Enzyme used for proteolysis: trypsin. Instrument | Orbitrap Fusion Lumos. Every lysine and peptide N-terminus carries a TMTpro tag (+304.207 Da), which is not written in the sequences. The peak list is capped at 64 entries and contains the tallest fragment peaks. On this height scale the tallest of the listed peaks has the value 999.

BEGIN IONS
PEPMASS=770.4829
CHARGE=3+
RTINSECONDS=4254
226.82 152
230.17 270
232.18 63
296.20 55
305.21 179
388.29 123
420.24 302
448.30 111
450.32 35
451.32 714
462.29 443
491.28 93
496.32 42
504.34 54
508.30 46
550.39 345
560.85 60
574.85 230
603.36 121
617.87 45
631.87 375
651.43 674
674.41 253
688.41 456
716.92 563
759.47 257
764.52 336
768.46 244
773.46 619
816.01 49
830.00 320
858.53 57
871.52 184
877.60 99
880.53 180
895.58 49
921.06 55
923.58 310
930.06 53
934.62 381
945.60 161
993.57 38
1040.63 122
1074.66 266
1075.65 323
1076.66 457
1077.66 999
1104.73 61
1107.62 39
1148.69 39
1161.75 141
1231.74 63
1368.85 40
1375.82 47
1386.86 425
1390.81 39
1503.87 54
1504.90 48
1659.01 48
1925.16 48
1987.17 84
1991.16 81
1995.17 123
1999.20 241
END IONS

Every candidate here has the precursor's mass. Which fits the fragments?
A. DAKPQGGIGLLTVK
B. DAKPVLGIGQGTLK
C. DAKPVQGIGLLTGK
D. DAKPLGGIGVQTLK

A

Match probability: 0.99
Peak annotations: 305.21 intact tag, 420.24 b1, 451.32 y1, 462.29 b3++, 491.28 b2, 504.34 int(AK), 550.39 y2, 574.85 b5++, 603.36 b6++, 631.87 b7++, 651.43 y3, 688.41 b8++, 716.92 b9++, 764.52 y4, 773.46 b10++, 830.00 b11++, 871.52 b12-H2O++, 877.60 y5, 880.53 b12++, 895.58 a3, 921.06 b13-H2O++, 923.58 b3, 930.06 b13++, 934.62 y6, 945.60 y13++, 1104.73 y8, 1148.69 b5, 1161.75 y9, 1368.85 y11-H2O, 1375.82 b8, 1386.86 y11, 1659.01 b11